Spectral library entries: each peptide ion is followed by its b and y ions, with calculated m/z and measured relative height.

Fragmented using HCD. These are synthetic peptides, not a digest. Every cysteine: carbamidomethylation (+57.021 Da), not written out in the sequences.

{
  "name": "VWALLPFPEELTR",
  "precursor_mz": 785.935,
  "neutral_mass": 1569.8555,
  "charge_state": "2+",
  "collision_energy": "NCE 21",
  "m_z": [286.1550,357.1921,470.2762,494.7585,551.3006,583.3602,744.3887,827.4814,891.4570,988.5098,1101.5939,1214.6780,1285.7151],
  "h": [7,13,24,2,2,37,3,1,2,100,13,5,7],
  "ann": ["b(2)","b(3)","b(4)","y(8)^2","y(9)^2","b(5)","y(6)","b(7)","y(7)","y(8)","y(9)","y(10)","y(11)"]
}

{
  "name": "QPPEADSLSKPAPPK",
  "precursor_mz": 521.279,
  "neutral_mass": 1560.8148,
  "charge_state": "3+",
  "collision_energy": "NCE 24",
  "m_z": [244.1656,341.2183,362.7213,462.7793,509.3082,520.2928,555.8113,620.3326,668.8590,708.3619,724.4352],
  "h": [1,5,1,6,7,10,16,10,100,1,3],
  "ann": ["y(2)","y(3)","y(7)^2","y(9)^2","y(5)","y(10)^2","y(11)^2","y(12)^2","y(13)^2","b(14)^2","y(7)"]
}

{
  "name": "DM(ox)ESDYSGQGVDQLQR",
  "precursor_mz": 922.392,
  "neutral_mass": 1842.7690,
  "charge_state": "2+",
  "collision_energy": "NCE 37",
  "m_z": [175.1190,263.0696,303.1775,392.1122,416.2616,479.1442,544.3202,594.1712,659.3471,757.2345,758.4155,815.4370,943.4955,1000.5170,1087.5491,1250.6124,1365.6393,1452.6714,1581.7140],
  "h": [39,77,22,31,22,14,100,11,42,2,9,64,12,62,80,38,18,18,8],
  "ann": ["y(1)","b(2)","y(2)","b(3)","y(3)","b(4)","y(4)","b(5)","y(5)","b(6)","y(6)","y(7)","y(8)","y(9)","y(10)","y(11)","y(12)","y(13)","y(14)"]
}

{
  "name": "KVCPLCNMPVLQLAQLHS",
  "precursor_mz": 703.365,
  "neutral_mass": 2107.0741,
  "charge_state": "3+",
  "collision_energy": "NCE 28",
  "m_z": [106.0499,243.1088,243.1307,299.6727,356.1928,379.6880,388.2013,398.7192,436.7095,455.2613,484.2514,502.2297,550.7561,553.3218,555.2885,598.3381,600.2903,618.8421,656.8323,668.3726,675.8635,720.8616,758.3688,777.4037,796.4312,872.4117,909.5153,933.4935,1003.4522,1008.5837,1105.6365,1199.5734,1312.6575],
  "h": [6,18,19,5,15,7,21,4,19,11,18,41,20,62,64,14,24,100,16,58,13,15,15,12,42,63,45,45,56,13,63,17,6],
  "ann": ["y(1)","y(2)","b(4)^2","b(5)^2","y(3)","b(6)^2","b(3)","y(7)^2","b(7)^2","y(8)^2","y(4)","b(8)^2","b(9)^2","y(10)^2","y(5)","b(5)","b(10)^2","y(11)^2","b(11)^2","y(6)","y(12)^2","b(12)^2","b(6)","b(13)^2","y(7)","b(7)","y(8)","b(16)^2","b(8)","y(9)","y(10)","b(10)","b(11)"]
}

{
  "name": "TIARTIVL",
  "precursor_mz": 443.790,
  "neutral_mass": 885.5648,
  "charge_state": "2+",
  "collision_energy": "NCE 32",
  "m_z": [132.1019,215.1390,231.1703,272.1661,442.2773,543.3250,601.4032,656.4090,672.4403,755.4774,785.5244],
  "h": [26,16,12,5,12,26,4,63,100,31,6],
  "ann": ["y(1)","b(2)","y(2)","b(5)^2","b(4)","b(5)","y(5)","b(6)","y(6)","b(7)","y(7)"]
}

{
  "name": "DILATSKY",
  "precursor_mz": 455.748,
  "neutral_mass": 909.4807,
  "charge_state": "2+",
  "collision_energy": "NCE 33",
  "m_z": [182.0812,229.1183,310.1761,341.6921,342.2024,397.2082,413.2395,498.2558,514.2871,569.2930,682.3770],
  "h": [29,100,59,1,19,40,4,58,1,76,71],
  "ann": ["y(1)","b(2)","y(2)","y(6)^2","b(3)","y(3)","b(4)","y(4)","b(5)","y(5)","y(6)"]
}

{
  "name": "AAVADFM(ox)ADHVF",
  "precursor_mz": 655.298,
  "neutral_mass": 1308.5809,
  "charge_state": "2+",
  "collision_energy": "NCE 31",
  "m_z": [143.0815,166.0863,242.1499,265.1547,313.1870,368.1602,402.2136,428.2140,441.6944,499.2078,517.2405,534.7264,584.2606,588.2776,735.3130,882.3815,997.4084,1068.4456,1167.5139],
  "h": [60,7,96,6,16,2,28,7,9,5,16,5,6,22,27,34,60,100,16],
  "ann": ["b(2)","y(1)","b(3)","y(2)","b(4)","y(6)^2","y(3)","b(5)","y(7)^2","y(8)^2","y(4)","y(9)^2","y(10)^2","y(5)","y(6)","y(7)","y(8)","y(9)","y(10)"]
}

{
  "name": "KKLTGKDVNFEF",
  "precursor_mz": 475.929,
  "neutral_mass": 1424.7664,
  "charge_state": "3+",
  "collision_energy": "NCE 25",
  "m_z": [129.1022,166.0863,257.1972,295.1288,370.2813,386.2398,435.7740,471.3289,492.7955,566.3297,630.8510,870.5407],
  "h": [8,100,3,3,4,1,4,3,23,61,85,2],
  "ann": ["b(2)^2","y(1)","b(2)","y(2)","b(3)","b(7)^2","b(8)^2","b(4)","b(9)^2","b(10)^2","b(11)^2","b(8)"]
}